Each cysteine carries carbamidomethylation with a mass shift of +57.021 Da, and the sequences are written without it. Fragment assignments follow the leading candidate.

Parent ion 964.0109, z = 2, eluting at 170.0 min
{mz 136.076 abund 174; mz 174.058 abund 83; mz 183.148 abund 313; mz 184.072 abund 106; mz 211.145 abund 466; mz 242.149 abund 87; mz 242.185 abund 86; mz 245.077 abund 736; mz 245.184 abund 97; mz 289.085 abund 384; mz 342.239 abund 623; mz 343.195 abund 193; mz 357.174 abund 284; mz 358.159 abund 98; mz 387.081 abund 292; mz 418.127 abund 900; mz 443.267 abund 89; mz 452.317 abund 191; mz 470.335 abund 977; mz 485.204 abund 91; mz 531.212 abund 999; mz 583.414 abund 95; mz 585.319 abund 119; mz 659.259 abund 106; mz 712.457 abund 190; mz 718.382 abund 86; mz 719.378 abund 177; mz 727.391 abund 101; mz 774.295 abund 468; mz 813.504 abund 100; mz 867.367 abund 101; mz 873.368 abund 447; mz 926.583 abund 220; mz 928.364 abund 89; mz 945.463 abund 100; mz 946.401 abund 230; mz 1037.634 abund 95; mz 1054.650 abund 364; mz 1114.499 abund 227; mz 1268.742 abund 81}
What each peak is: {"b1+": 174.058, "internal PL-CO": 183.148, "internal PL": 211.145, "internal LQ": 242.149, "internal IK": 242.185, "internal DE": 245.077, "y2+": 245.184, "b2+": 289.085, "y3+": 342.239, "internal QLT": 343.195, "internal LQD": 357.174, "internal DEL": 358.159, "b3+": 418.127, "y4+": 470.335, "b4+": 531.212, "y5+": 583.414, "b5+": 659.259, "y6+": 712.457, "b6+": 774.295, "y7+": 813.504, "b7+": 873.368, "y8+": 926.583, "y9-NH3+": 1037.634, "y9+": 1054.650, "b9+": 1114.499, "y11+": 1268.742}
Top hit: (+42.01)-MDELQDVQLTEIKPLL, 99%
Mass error: +2.7 ppm; Bonds covered: 14 of 15; Protein match: Protein NDRG3 (NDRG3, Q9UGV2); Taxon: Homo sapiens; Order taken from the database: none

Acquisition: The sample is from Homo sapiens. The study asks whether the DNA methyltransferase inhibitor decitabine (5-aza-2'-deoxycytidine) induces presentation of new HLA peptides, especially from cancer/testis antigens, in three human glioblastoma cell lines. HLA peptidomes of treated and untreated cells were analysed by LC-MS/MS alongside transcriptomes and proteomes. Recorded for this sample: material: glioblastoma cell line cells. Acquired with HCD fragmentation.